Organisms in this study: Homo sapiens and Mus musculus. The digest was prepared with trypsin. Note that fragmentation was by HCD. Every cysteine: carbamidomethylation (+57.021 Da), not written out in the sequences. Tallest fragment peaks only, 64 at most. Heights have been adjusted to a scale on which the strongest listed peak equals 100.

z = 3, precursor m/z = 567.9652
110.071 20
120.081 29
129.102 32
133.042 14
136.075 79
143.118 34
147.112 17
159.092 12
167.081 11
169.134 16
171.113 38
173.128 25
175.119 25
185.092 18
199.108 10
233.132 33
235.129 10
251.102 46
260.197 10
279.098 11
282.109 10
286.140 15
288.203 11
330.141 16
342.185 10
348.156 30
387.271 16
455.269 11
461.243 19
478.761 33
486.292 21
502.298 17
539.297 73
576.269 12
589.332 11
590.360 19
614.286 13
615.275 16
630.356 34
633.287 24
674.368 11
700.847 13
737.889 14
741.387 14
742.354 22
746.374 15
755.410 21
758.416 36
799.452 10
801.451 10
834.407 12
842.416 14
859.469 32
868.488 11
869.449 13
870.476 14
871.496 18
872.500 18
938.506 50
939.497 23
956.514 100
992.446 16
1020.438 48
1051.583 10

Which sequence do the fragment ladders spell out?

The neutral mass of the precursor (m/z 567.9652, 3+) is 1700.874 Da.

y series | from C-terminus | start H2O + H+ (19.018):
y1 175.119: +156.101 = R
y2 288.203: +113.084 = L/I
y3 387.271: +99.068 = V
y4 502.298: +115.027 = D
y5 630.356: +128.058 = Q
y6 758.416: +128.060 = Q
y7 859.469: +101.053 = T
y8 956.514: +97.045 = P
From the final y ion to the full peptide (MH+): 745.37 = a gap that this step does not resolve

Take a proton (1.007) as the start and read the b series from the N-terminus:
b2 171.113: +170.106 = a gap (could be A + V, or G + L/I, in either order)
b3 286.140: +115.027 = D
b? 633.287: +347.147 = a gap that this step does not resolve
b? 746.374: +113.087 = L/I

Partial sequence: {170.106}D{347.147}LPTQQDVLR. Read L as L or I.

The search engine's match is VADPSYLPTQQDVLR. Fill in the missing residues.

VA accounts for the 170.106 gap (calc. 170.106).
PSY accounts for the 347.147 gap (calc. 347.148).
The whole peptide comes to 1700.873 Da, against 1700.874 measured.

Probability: 99%
Matched peaks:
ion	m/z
imm(Y)	136.075
a2	143.118
int(PS-H2O)	167.081
b2	171.113
y1	175.119
int(PS)	185.092
int(PT)	199.108
int(SY)	251.102
b3	286.140
y2	288.203
int(PSY)	348.156
y3	387.271
y8++	478.761
y4	502.298
b6-H2O	615.275
y5	630.356
b6	633.287
y6-NH3	741.387
b7	746.374
y6	758.416
y7	859.469
y8-H2O	938.506
y8-NH3	939.497
y8	956.514
y9-H2O	1051.583